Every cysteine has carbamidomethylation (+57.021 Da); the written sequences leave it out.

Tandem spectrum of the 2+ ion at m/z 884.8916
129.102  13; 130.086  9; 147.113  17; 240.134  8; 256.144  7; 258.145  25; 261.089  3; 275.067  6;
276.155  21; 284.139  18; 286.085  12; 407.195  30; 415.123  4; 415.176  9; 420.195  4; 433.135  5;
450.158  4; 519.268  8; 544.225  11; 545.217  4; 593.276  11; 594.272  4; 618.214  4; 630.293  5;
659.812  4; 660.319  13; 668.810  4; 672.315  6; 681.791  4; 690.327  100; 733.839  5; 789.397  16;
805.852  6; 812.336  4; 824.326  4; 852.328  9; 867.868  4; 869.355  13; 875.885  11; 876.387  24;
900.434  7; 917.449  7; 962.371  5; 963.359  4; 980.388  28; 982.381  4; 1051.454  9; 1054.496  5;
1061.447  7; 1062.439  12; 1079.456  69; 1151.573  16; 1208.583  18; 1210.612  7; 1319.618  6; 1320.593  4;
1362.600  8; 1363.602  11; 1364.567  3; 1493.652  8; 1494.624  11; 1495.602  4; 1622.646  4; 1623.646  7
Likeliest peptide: (ac)-TCEQGPHQVPWMEK
Confidence: secure
Modified residues: acetylation on the N-terminus | Chemical formula: C76H113N21O24S2 | Precursor error: -1.3 ppm | Bonds covered: 11 of 13 | Protein match: Progranulin (GRN, P28799) | Residues: 334-347 | Species: Homo sapiens
Explained peaks:
129.102  13 (y1-H2O); 130.086  9 (y1-NH3); 147.113  17 (y1); 240.134  8 (unassigned); 256.144  7 (PW-CO internal); 258.145  25 (y2-H2O); 261.089  3 (ME internal); 275.067  6 (unassigned);
276.155  21 (y2); 284.139  18 (PW internal); 286.085  12 (b2-H2O); 407.195  30 (y3); 415.123  4 (b3-H2O); 415.176  9 (PWM internal); 420.195  4 (QGPH internal); 433.135  5 (b3);
450.158  4 (unassigned); 519.268  8 (unassigned); 544.225  11 (PWME internal); 545.217  4 (unassigned); 593.276  11 (y4); 594.272  4 (unassigned); 618.214  4 (b5); 630.293  5 (unassigned);
659.812  4 (y11-H2O^2); 660.319  13 (y11-NH3^2); 668.810  4 (unassigned); 672.315  6 (y5-H2O); 681.791  4 (b11^2); 690.327  100 (y5); 733.839  5 (unassigned); 789.397  16 (y6);
805.852  6 (unassigned); 812.336  4 (unassigned); 824.326  4 (unassigned); 852.328  9 (b7); 867.868  4 (unassigned); 869.355  13 (unassigned); 875.885  11 (precursor-H2O^2); 876.387  24 (precursor-NH3^2);
900.434  7 (y7-NH3); 917.449  7 (y7); 962.371  5 (b8-H2O); 963.359  4 (b8-NH3); 980.388  28 (b8); 982.381  4 (unassigned); 1051.454  9 (a9); 1054.496  5 (y8);
1061.447  7 (b9-H2O); 1062.439  12 (b9-NH3); 1079.456  69 (b9); 1151.573  16 (y9); 1208.583  18 (y10); 1210.612  7 (unassigned); 1319.618  6 (y11-NH3); 1320.593  4 (unassigned);
1362.600  8 (b11); 1363.602  11 (b11 isotope); 1364.567  3 (unassigned); 1493.652  8 (b12); 1494.624  11 (unassigned); 1495.602  4 (unassigned); 1622.646  4 (b13); 1623.646  7 (b13 isotope)

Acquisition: The sample originates from Homo sapiens. Spectra were acquired by HCD fragmentation.